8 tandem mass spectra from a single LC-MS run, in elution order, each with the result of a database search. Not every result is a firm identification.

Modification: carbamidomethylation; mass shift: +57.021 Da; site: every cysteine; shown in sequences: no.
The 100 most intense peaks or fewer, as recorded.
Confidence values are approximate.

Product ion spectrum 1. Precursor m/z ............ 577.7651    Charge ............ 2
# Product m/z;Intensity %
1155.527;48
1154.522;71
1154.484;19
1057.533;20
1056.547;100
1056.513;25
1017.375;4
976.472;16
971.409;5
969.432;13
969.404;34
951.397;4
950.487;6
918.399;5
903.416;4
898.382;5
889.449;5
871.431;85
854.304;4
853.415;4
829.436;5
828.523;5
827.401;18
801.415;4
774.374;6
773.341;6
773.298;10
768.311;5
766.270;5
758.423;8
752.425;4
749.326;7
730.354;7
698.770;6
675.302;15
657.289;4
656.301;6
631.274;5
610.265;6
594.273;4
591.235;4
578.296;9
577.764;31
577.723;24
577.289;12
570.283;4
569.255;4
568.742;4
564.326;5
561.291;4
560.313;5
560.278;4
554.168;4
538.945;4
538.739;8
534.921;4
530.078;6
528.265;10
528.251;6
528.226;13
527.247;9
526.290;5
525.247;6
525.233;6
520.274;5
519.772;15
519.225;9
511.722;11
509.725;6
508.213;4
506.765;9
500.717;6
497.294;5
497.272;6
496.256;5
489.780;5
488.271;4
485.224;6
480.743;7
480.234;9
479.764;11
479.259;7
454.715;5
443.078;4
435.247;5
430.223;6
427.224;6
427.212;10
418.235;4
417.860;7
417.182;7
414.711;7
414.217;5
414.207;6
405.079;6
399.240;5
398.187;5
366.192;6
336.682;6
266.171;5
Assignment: GKPVDS[Phospho]QTSR
Certainty: 0.55
Runners-up: GKPVDSQTS[Phospho]R, probability 0.20; GKPVDSQT[Phospho]SR, probability 0.15
Observed mass: 1153.516 Da
Fragment annotation for the leading candidate: 479.26 b5-H2O, 497.27 b5, 560.28 y5-H3PO4, 569.26 precursor-NH3 2+, 577.76 precursor 2+, 675.30 y6-H3PO4, 774.37 y7-H3PO4, 871.43 y8-H3PO4, 951.40 y8-H2O, 969.40 y8, 1154.52 precursor, 1155.53 precursor iso1

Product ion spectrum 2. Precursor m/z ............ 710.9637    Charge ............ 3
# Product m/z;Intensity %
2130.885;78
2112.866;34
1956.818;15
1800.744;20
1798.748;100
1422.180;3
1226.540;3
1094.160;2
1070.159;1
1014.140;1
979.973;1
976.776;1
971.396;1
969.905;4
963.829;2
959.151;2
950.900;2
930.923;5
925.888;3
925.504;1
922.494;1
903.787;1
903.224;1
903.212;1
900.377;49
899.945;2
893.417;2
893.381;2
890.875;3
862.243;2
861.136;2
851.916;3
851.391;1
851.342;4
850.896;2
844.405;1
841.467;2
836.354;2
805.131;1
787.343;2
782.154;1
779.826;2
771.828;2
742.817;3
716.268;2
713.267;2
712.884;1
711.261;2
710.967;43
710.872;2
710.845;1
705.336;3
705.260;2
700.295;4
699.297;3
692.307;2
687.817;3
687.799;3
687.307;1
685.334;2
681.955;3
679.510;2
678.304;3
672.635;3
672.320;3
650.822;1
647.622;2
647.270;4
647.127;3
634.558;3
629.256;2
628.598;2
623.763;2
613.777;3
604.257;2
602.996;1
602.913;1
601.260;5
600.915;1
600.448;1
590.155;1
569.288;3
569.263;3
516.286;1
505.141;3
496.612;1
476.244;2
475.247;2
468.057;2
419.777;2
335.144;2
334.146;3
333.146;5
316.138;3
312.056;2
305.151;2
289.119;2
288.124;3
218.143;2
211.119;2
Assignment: SSGTPGCSSGTERPQS[Phospho]PGSSK
Certainty: 0.75
Runners-up: SSGTPGCSS[Phospho]GTERPQSPGSSK, probability 0.10
Observed mass: 2129.869 Da
Fragment annotation for the leading candidate: 333.15 b4, 475.25 y5, 623.76 b13-H2O 2+, 647.27 y12-NH3 2+, 672.32 y7-H3PO4, 678.30 precursor-H3PO4 3+, 699.30 y13 2+, 716.27 b8-H2O, 742.82 y14 2+, 779.83 b16-H3PO4 2+, 850.90 y17-H3PO4 2+, 851.34 y16 2+, 851.39 y17-H3PO4 2+ iso1, 890.88 y17-H2O 2+, 900.38 b19-H3PO4 2+, 969.91 y19-H2O 2+, 1798.75 y17, 1956.82 y19

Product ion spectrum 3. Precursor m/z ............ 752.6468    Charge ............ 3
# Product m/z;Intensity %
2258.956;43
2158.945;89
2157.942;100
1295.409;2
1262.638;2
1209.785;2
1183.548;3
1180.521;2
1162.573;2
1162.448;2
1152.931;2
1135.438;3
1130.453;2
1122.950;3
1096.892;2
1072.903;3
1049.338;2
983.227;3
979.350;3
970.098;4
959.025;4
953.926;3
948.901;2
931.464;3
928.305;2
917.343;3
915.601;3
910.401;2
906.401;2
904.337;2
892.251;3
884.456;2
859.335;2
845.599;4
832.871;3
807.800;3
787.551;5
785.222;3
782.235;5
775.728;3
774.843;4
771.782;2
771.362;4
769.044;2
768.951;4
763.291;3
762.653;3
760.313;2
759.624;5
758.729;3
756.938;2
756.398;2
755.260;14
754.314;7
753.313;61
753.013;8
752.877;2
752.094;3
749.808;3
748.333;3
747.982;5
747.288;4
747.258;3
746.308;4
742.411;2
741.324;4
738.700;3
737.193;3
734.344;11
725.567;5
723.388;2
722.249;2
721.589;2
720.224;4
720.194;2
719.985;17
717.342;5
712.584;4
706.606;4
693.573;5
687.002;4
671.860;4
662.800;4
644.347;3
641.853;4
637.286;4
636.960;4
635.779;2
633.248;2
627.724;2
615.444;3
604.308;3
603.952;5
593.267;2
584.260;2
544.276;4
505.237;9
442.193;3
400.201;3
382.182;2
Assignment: [Gln->pyro-Glu]-QAS[Phospho]DKDDRPFQGEDVENSR
Certainty: 0.90
Calculated mass: 2254.9128 Da
Observed mass: 2254.919 Da
Fragment annotation: 505.24 y4, 604.31 y5, 717.34 y12 2+, 719.99 precursor-H3PO4 3+, 774.84 y13 2+, 948.90 b17-H3PO4 2+, 953.93 y16 2+, 979.35 b8, 1180.52 y10

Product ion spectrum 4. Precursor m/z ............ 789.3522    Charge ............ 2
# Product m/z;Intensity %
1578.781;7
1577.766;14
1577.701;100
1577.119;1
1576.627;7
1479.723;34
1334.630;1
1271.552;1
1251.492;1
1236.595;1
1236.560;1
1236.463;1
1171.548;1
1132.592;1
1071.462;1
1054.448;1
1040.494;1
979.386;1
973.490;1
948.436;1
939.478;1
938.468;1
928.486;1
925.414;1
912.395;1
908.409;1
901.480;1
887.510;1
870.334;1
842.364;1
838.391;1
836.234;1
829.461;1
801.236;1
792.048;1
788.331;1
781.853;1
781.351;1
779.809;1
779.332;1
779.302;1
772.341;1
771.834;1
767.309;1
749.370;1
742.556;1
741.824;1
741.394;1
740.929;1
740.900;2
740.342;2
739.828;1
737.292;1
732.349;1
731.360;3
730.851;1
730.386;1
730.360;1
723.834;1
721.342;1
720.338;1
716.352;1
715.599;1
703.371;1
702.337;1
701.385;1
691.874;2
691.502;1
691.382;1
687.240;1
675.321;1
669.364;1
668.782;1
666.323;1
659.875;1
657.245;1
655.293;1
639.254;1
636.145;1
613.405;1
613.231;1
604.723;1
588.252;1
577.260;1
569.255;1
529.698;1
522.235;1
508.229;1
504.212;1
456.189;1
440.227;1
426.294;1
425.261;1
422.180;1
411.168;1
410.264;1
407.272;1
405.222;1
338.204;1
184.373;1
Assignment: ARLS[Phospho]ASTASELS[Phospho]PK
Certainty: 0.15
Runners-up: ARLSAS[Phospho]TASELS[Phospho]PK, probability 0.15; ARLSASTAS[Phospho]ELS[Phospho]PK, probability 0.10; ARLSAST[Phospho]ASELS[Phospho]PK, probability 0.05
Observed mass: 1576.690 Da
Fragment annotation for the leading candidate: 411.17 y3, 508.23 b4, 669.36 b7-H3PO4, 838.39 b8, 901.48 y9-H3PO4, 912.40 y8, 925.41 b9, 1054.45 b10, 1236.56 b12-H3PO4, 1577.70 precursor

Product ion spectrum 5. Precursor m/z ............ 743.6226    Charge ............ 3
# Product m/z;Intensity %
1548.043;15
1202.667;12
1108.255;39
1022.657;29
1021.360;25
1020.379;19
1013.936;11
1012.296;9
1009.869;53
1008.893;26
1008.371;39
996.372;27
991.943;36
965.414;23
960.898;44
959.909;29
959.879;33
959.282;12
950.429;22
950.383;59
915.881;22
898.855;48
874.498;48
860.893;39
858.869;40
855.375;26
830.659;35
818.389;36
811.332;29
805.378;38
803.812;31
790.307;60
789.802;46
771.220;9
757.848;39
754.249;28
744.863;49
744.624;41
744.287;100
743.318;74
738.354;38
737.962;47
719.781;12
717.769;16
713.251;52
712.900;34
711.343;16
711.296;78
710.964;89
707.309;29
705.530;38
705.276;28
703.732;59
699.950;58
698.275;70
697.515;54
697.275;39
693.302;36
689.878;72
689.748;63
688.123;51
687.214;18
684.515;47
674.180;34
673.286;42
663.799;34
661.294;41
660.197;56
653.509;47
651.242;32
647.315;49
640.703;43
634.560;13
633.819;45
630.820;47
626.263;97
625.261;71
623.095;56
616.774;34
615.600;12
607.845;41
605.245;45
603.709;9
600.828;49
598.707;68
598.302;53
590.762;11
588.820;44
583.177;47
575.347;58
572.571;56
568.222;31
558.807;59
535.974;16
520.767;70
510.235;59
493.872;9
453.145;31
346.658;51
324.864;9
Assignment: NVPHEDICEDS[Phospho]DIDGDYR
Certainty: 0.90
Calculated mass: 2227.8365 Da
Observed mass: 2227.846 Da
Fragment annotation: 346.66 b6 2+, 510.24 y4, 605.25 b10 2+, 625.26 y5, 697.28 b12-H3PO4 2+, 703.73 y11-H2O 2+, 710.96 precursor-H3PO4 3+, 711.30 precursor-H3PO4 3+ iso1, 737.96 precursor-NH3 3+, 738.35 y6, 805.38 b7, 811.33 b14-H3PO4 2+, 965.41 b8, 1008.37 y16 2+, 1020.38 y8

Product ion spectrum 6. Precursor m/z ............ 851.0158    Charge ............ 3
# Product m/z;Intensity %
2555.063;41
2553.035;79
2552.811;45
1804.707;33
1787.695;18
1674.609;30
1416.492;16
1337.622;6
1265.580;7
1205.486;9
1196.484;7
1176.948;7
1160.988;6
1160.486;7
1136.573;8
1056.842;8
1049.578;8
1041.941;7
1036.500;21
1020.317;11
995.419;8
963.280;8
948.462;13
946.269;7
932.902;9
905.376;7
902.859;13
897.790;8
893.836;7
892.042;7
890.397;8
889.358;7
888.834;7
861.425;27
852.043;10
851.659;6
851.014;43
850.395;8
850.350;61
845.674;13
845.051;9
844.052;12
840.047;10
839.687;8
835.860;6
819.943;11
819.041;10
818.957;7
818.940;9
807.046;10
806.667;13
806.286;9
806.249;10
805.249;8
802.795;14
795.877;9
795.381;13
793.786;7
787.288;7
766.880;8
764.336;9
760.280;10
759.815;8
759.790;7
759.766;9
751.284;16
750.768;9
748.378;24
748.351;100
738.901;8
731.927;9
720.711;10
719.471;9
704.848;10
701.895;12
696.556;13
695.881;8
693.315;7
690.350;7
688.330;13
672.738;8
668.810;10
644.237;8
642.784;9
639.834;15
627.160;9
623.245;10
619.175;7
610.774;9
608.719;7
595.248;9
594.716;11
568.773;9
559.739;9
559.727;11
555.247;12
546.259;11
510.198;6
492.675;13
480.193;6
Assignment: RQS[Phospho]S[Phospho]PSCGPVAETSSIGNGDGISK
Certainty: 0.55
Runners-up: RQSS[Phospho]PS[Phospho]CGPVAETSSIGNGDGISK, probability 0.30; RQS[Phospho]SPS[Phospho]CGPVAETSSIGNGDGISK, probability 0.05
Observed mass: 2550.026 Da
Fragment annotation for the leading candidate: 510.20 b9-H3PO4 2+, 559.73 b10-H3PO4 2+, 595.25 b11-H3PO4 2+, 608.72 b10 2+, 619.18 b4, 644.24 b11 2+, 690.35 y7, 750.77 b13-NH3 2+, 793.79 b14-H2O 2+, 802.80 b14 2+, 893.84 b16-H2O 2+, 902.86 b16 2+, 946.27 b7-NH3, 963.28 b7, 1020.32 b8, 1041.94 y21-NH3 2+, 1416.49 b12, 1674.61 b15-NH3, 1787.70 b16-NH3, 1804.71 b16

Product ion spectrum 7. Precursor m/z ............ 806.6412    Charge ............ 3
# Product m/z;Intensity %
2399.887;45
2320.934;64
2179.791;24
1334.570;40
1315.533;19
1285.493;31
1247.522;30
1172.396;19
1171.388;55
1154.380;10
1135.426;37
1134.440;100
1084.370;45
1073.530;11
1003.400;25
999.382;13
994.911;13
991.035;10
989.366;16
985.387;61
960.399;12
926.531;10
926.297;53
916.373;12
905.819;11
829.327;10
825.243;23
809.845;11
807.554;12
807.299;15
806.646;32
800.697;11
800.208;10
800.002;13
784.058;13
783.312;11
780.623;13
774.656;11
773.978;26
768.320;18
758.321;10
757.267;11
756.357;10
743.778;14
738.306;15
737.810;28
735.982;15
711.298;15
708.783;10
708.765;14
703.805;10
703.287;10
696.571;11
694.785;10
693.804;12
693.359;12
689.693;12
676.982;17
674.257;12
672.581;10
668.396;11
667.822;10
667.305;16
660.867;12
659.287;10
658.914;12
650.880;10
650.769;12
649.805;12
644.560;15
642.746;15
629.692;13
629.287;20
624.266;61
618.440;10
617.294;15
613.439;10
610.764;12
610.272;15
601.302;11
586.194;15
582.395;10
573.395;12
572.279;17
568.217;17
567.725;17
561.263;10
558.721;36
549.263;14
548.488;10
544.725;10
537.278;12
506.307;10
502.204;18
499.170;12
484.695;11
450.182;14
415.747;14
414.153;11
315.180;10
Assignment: RDDIEDGDSMISSATS[Phospho]DT[Phospho]GSAK
Certainty: 0.30
Runners-up: RDDIEDGDSMISSATS[Phospho]DTGS[Phospho]AK, probability 0.25; RDDIEDGDSMISSATSDT[Phospho]GS[Phospho]AK, probability 0.25; RDDIEDGDSMISSAT[Phospho]S[Phospho]DTGSAK, probability 0.05
Observed mass: 2416.902 Da
Fragment annotation for the leading candidate: 450.18 y9-H3PO4 2+, 499.17 y9 2+, 502.20 b9 2+, 558.72 b10-H2O 2+, 567.73 b10 2+, 586.19 y11 2+, 624.27 b11 2+, 629.29 b5, 642.75 y12 2+, 659.29 y13-H3PO4 2+, 711.30 b13 2+, 737.81 b14-H2O 2+, 738.31 b14-H2O 2+ iso1, 773.98 precursor-H3PO4 3+, 806.65 precursor 3+, 825.24 y7, 916.37 b8, 926.30 y8, 985.39 b9-H2O, 1003.40 b9, 1084.37 y10, 1134.44 b10, 1154.38 y11-NH3, 1171.39 y11, 1172.40 y11 iso1, 1247.52 b11, 1334.57 b12

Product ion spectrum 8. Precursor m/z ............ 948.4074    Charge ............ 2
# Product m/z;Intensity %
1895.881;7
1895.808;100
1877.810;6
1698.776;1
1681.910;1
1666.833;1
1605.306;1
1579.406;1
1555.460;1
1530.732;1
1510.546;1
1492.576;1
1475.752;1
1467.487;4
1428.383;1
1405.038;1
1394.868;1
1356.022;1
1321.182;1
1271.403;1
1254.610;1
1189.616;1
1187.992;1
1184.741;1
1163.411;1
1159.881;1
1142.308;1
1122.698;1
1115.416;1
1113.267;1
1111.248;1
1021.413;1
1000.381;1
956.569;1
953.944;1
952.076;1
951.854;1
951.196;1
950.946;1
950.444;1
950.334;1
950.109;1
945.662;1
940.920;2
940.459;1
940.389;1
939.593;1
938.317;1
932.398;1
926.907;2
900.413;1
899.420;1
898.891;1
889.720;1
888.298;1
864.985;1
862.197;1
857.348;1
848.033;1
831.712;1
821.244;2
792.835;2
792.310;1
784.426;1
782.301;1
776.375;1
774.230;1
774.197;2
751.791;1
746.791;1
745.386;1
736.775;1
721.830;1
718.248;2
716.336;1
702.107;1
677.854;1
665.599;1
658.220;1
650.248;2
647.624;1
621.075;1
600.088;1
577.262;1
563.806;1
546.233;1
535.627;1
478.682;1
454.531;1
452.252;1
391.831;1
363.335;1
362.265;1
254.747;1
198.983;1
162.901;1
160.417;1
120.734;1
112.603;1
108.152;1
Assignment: EY[Phospho]ERENVDTFEASVK
Certainty: 0.60
Observed mass: 1894.800 Da
Fragment annotation: 658.22 b4, 746.79 b11 2+, 782.30 b12 2+, 899.42 precursor-H3PO4 2+, 1000.38 b7, 1115.42 b8, 1492.58 b11, 1895.81 precursor

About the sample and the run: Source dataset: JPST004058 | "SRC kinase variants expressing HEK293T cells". Derived from Homo sapiens. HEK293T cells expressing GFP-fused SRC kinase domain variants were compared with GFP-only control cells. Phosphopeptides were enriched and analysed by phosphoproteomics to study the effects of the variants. The protease here was trypsin.